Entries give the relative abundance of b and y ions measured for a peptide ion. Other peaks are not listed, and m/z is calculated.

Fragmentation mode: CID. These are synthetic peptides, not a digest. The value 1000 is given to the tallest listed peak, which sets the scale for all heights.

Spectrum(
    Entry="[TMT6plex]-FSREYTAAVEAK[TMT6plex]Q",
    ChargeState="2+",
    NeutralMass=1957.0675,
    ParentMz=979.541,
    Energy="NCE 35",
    moz=[377.239, 464.271, 504.334, 575.371, 578.303, 620.372, 692.359, 704.414, 747.909, 749.414, 791.425, 803.482, 874.520, 906.506, 912.478, 945.557, 1013.525, 1046.604, 1084.562, 1155.600, 1209.668, 1254.668, 1338.710, 1383.711, 1454.748, 1581.843],
    y=[20, 10, 80, 210, 80, 40, 30, 170, 30, 70, 40, 80, 110, 1000, 30, 70, 20, 40, 40, 90, 90, 110, 60, 260, 70, 20],
    ann=["b1", "b2", "y2", "y3", "b8 2+", "b3", "b10 2+", "y4", "y11 2+", "b4", "y12 2+", "y5", "y6", "b12 2+", "b5", "y7", "b6", "y8", "b7", "b8", "y9", "b9", "y10", "b10", "b11", "y12"]
)

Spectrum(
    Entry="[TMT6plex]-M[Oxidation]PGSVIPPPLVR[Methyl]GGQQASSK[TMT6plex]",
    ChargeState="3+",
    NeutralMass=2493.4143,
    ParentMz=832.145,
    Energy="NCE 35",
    moz=[376.276, 377.206, 463.308, 550.340, 618.312, 621.377, 687.407, 717.380, 735.933, 749.435, 752.450, 780.960, 784.460, 809.471, 889.528, 934.516, 937.530, 939.062, 982.578, 991.537, 1011.089, 1060.080, 1121.623, 1161.654, 1664.964],
    y=[40, 150, 20, 30, 40, 40, 10, 90, 20, 30, 20, 10, 80, 20, 190, 20, 30, 80, 40, 70, 20, 1000, 10, 20, 50],
    ann=["y1", "b1", "y2", "y3", "b4", "y4", "y11 2+", "b5", "y12 2+", "y5", "b12 2+", "b13 2+", "y13 2+", "b14 2+", "y15 2+", "y7", "b16 2+", "y16 2+", "y17 2+", "y8", "y18 2+", "b19 2+", "b9", "y9", "y14"]
)

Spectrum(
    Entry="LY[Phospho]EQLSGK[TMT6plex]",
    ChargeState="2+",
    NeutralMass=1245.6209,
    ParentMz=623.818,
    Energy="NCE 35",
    moz=[357.121, 376.276, 433.297, 486.164, 520.329, 567.276, 614.222, 633.413, 727.306, 761.472, 814.338, 871.360, 890.514],
    y=[200, 200, 590, 140, 1000, 20, 190, 280, 470, 110, 160, 70, 170],
    ann=["b2", "y1", "y2", "b3", "y3", "y7 2+", "b4", "y4", "b5", "y5", "b6", "b7", "y6"]
)

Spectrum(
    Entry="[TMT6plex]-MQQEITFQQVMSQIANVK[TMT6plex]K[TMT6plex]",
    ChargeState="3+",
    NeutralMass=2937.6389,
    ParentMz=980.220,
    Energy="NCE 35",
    moz=[361.211, 367.270, 376.276, 416.805, 473.826, 489.269, 509.345, 565.887, 617.328, 629.916, 673.432, 733.534, 738.952, 746.370, 788.486, 832.602, 852.516, 859.455, 916.545, 946.645, 960.502, 990.079, 1017.682, 1040.603, 1097.145, 1107.571, 1130.766, 1161.666, 1225.696, 1235.629, 1258.825, 1282.193, 1289.725, 1345.857, 1363.688, 1462.756, 1476.897, 1575.966, 1593.797, 1680.829, 1704.024, 1808.887, 1921.971, 1993.008],
    y=[70, 30, 180, 40, 110, 120, 130, 110, 190, 60, 320, 570, 170, 570, 200, 230, 170, 800, 220, 520, 570, 40, 1000, 290, 280, 370, 380, 140, 140, 320, 140, 250, 140, 310, 210, 220, 280, 60, 130, 30, 20, 20, 40, 20],
    ann=["b1", "y2 2+", "y1", "y3 2+", "y4 2+", "b2", "y5 2+", "y6 2+", "b3", "y7 2+", "y8 2+", "y2", "y9 2+", "b4", "y10 2+", "y3", "y11 2+", "b5", "y12 2+", "y4", "b6", "y13 2+", "y5", "y14 2+", "y15 2+", "b7", "y6", "y16 2+", "y17 2+", "b8", "y7", "b18 2+", "y18 2+", "y8", "b9", "b10", "y9", "y10", "b11", "b12", "y11", "b13", "b14", "b15"]
)

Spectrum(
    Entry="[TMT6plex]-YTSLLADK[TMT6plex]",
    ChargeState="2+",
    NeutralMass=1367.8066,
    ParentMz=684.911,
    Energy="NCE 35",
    moz=[376.276, 393.234, 394.758, 491.303, 494.281, 562.340, 581.313, 675.424, 694.397, 788.508, 807.481, 875.540, 878.518, 976.588, 993.545],
    y=[1000, 210, 20, 170, 130, 360, 190, 530, 210, 100, 330, 190, 180, 340, 960],
    ann=["y1", "b1", "y5 2+", "y2", "b2", "y3", "b3", "y4", "b4", "y5", "b5", "y6", "b6", "y7", "b7"]
)

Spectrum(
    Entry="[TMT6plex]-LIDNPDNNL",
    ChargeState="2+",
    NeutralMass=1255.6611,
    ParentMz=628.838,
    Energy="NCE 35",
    moz=[246.145, 343.254, 360.188, 456.338, 571.365, 572.267, 685.408, 686.310, 801.337, 897.488, 914.421, 1011.531, 1125.574],
    y=[118, 59, 29, 147, 206, 823, 1000, 353, 59, 176, 29, 323, 29],
    ann=["y2", "b1", "y3", "b2", "b3", "y5", "b4", "y6", "y7", "b6", "y8", "b7", "b8"]
)

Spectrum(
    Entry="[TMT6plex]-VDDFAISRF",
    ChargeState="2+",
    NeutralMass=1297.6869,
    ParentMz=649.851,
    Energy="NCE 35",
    moz=[329.239, 409.219, 444.266, 522.303, 559.292, 567.311, 593.341, 706.361, 740.409, 777.398, 855.436, 890.482, 970.463, 977.514],
    y=[51, 26, 321, 26, 897, 333, 141, 90, 1000, 282, 333, 218, 141, 64],
    ann=["b1", "y3", "b2", "y4", "b3", "b8 2+", "y5", "b4", "y6", "b5", "y7", "b6", "y8", "b7"]
)

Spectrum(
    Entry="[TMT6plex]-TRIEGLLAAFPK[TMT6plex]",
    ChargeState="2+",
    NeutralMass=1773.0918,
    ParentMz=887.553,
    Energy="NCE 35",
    moz=[331.218, 376.276, 450.279, 473.328, 487.319, 506.821, 523.334, 542.340, 577.858, 600.403, 620.397, 651.393, 691.434, 699.919, 722.448, 729.446, 762.471, 786.467, 875.555, 899.551, 988.639, 1012.635, 1045.661, 1083.672, 1154.709, 1174.703, 1287.787, 1301.778, 1398.831],
    y=[30, 490, 20, 1000, 70, 40, 10, 90, 20, 60, 180, 110, 150, 70, 50, 410, 110, 80, 50, 50, 30, 80, 390, 160, 250, 30, 70, 700, 100],
    ann=["b1", "y1", "b6 2+", "y2", "b2", "b7 2+", "y8 2+", "b8 2+", "b9 2+", "b3", "y3", "b10 2+", "y4", "b11 2+", "y11 2+", "b4", "y5", "b5", "y6", "b6", "y7", "b7", "y8", "b8", "b9", "y9", "y10", "b10", "b11"]
)